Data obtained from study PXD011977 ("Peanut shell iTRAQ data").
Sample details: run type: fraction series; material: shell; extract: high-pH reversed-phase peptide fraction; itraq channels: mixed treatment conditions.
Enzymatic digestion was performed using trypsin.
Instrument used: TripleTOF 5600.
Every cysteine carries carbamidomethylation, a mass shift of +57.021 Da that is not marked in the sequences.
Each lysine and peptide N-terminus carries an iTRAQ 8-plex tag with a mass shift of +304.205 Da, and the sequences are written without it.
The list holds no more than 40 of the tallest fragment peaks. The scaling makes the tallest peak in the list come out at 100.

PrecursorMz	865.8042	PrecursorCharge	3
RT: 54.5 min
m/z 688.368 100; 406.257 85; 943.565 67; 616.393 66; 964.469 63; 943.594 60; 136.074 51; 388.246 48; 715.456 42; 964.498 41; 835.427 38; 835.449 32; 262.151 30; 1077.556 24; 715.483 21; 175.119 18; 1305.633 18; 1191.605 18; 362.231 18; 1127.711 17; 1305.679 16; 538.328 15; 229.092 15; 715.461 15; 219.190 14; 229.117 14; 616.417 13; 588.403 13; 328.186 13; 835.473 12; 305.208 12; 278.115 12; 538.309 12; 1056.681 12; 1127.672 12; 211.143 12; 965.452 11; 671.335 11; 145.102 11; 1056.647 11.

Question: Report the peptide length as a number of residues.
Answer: A total of 20 residues.

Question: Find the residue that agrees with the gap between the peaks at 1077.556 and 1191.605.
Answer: gap=114.049; residue=asparagine (N); residue mass=114.043

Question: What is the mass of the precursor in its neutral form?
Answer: Applying (m/z − 1.00728) × 3 yields 2594.391 Da.

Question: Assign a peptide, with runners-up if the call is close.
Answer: TPIVLDLAYNNIEFPSLESR 99%

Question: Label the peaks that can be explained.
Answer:
mz,ion
136.074,Y immonium
175.119,y1
211.143,int. PI
229.092,int. NN
229.117,int. LD
262.151,y2
278.115,int. YN
305.208,tag ion
328.186,int. VLD
406.257,b1
588.403,a3
616.393,b3
671.335,y6-17
688.368,y6
715.461,b4
835.427,y7
943.565,b6
964.469,y8
1056.647,b7
1077.556,y9
1127.711,b8
1191.605,y10
1305.633,y11

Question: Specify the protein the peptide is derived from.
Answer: Signal recognition particle subunit SRP68 (Ahy_B08g089044, A0A444XXH6), residues 567 to 586 (shared; other genes: 1).

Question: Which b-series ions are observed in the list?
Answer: b1, b3, b4, b6, b7 and b8.

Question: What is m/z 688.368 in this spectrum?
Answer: m/z 688.368 is labelled y6, which refers to the last 6 residues (PSLESR), charge 1+.